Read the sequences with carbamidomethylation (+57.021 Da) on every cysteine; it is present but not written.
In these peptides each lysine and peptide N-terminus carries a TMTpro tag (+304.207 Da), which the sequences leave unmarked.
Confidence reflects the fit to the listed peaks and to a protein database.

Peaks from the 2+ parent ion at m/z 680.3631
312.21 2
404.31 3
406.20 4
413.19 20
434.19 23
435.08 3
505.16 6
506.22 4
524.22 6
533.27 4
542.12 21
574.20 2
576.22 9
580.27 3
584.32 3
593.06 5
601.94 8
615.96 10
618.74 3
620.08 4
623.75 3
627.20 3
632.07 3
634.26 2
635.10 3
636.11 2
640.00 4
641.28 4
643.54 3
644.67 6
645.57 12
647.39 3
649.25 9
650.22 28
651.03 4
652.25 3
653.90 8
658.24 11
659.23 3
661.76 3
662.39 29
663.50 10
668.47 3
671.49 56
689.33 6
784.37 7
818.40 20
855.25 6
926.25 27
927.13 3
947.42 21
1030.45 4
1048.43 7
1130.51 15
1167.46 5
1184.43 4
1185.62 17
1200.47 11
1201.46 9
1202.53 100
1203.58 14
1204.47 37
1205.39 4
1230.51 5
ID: EAALEETHR
Certainty: very strong, 99%
PTMs: only the fixed ones
Precursor error: +0.1 ppm
Share of listed intensity explained: 40%
Source protein: Dystrophin (DMD, P11532)
Residues: 2681-2689
Organism: Homo sapiens
Measured neutral mass: 1358.712 Da
Peak labels:
- precursor-H2O++, 671.49
- y8, 926.25
- b1, 434.19
- b6, 947.42
- y4, 542.12
- b5, 818.40
- y3, 413.19
- b8, 1185.62
- b3, 576.22
- b7, 1048.43
- y6, 784.37
- b4, 689.33
- b2, 505.16
- y4-H2O, 524.22
- y7, 855.25
- b8-H2O, 1167.46
- a1, 406.20
- b7-H2O, 1030.45
- b1 isotope, 435.08
- y8 isotope, 927.13
- y2, 312.21

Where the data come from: Organism(s): Homo sapiens. The study asks how extracellular matrix remodelling in heart failure changes the RNA-binding protein hnRNPC, its localisation to the sarcomeric Z-disk, and alternative splicing. The proteomics part uses hnRNPC immunoprecipitation and TMT-labelled quantitative proteomics. The digestion used trypsin. Fragmentation by CID; spectra measured on Orbitrap Fusion Lumos. Expect fragment mass errors of up to 0.5 m/z.